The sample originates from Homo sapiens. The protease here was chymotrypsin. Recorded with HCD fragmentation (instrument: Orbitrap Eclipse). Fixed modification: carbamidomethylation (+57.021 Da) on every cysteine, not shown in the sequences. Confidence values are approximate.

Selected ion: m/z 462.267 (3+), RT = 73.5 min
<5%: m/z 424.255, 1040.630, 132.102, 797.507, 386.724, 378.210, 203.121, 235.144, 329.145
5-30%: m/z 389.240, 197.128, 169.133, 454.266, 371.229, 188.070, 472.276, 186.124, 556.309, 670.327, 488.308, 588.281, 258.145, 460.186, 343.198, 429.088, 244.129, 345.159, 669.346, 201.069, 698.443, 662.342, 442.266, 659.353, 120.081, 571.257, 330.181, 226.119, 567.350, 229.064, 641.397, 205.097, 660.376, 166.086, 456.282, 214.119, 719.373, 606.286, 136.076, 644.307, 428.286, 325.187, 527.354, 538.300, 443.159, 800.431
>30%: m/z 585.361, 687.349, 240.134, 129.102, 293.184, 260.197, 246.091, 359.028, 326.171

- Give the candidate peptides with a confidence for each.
  MNVDKVIPVEKL (99%)

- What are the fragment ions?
  - 132.102: y1
- 260.197: y2
- 389.240: y3
- 488.308: y4
- 585.361: y5
- 293.184: y5^2+
- 698.443: y6
- 797.507: y7
- 1040.630: y9
- 246.091: b2
- 345.159: b3
- 460.186: b4
- 588.281: b5
- 687.349: b6
- 800.431: b7
- 371.229: y3-H2O
- 567.350: y5-H2O
- 229.064: b2-NH3
- 443.159: b4-NH3
- 571.257: b5-NH3
- 670.327: b6-NH3
- 659.353: a6
- 169.133: internal-PV-CO
- 186.124: internal-NV-CO
- 197.128: internal-PV
- 214.119: internal-NV
- 240.134: internal-EK-H2O
- 244.129: internal-DK
- 258.145: internal-EK
- 326.171: internal-PVE
- 329.145: internal-NVD
- 343.198: internal-VDK
- 442.266: internal-VDKV
- 454.266: internal-PVEK
- 456.282: internal-DKVI

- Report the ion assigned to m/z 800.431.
  The ion b7 accounts for m/z 800.431: the first 7 residues (MNVDKVI), charge 1+.